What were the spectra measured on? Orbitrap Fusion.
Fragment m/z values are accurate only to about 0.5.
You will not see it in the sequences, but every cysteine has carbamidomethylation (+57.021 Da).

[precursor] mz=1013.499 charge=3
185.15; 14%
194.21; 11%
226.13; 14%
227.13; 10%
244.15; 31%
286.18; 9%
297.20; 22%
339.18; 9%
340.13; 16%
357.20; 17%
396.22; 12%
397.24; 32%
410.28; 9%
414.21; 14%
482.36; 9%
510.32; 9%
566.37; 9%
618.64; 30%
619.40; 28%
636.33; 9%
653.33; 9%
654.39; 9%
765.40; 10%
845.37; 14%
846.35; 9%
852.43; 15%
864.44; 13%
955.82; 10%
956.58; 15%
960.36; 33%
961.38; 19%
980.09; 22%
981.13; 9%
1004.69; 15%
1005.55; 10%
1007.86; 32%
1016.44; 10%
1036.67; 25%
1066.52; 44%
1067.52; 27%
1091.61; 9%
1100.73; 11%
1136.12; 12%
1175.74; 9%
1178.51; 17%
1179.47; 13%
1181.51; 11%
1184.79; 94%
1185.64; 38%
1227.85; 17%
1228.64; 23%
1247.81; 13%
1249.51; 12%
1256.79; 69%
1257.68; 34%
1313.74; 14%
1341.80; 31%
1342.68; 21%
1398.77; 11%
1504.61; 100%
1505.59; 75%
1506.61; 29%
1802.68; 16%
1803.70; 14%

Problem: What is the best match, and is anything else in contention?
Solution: QDLGLGSPAQLSSSGK(+8.01)PGTAYYSFSATSSR(+10.01)
Match probability: 0.99

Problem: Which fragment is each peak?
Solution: 185.15 y1; 226.13 b2-18; 244.15 b2; 339.18 b3-18; 340.13 b3-17; 357.20 b3; 396.22 b4-18; 397.24 b4-17; 414.21 b4; 510.32 b5-17; 566.37 b6-18; 618.64 y6; 653.33 b7-18; 765.40 y7; 845.37 b18^2; 852.43 y8; 980.09 y19^2; 1007.86 precursor-18^3; 1036.67 y20^2; 1091.61 y21-18^2; 1100.73 y21^2; 1136.12 y22^2; 1175.74 y23-18^2; 1178.51 y10; 1179.47 y10 13C; 1184.79 y23^2; 1247.81 y25-18^2; 1249.51 y11; 1256.79 y25^2; 1341.80 b14 or y27^2; 1398.77 b15; 1504.61 y14; 1505.59 y14 13C

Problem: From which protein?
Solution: Transcription factor 12 (TCF12, Q99081), residues 136 to 165.

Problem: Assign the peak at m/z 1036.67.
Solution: The signal at m/z 1036.67 is annotated y20^2: the last 20 residues (LSSSGKPGTAYYSFSATSSR), charge 2+.

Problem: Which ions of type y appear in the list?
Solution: y1, y6, y7, y8, y10, y11, y14, y19, y20, y21, y22, y23 and y25.

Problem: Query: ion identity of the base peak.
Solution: m/z 1504.61: y14, the last 14 residues (PGTAYYSFSATSSR), charge 1+.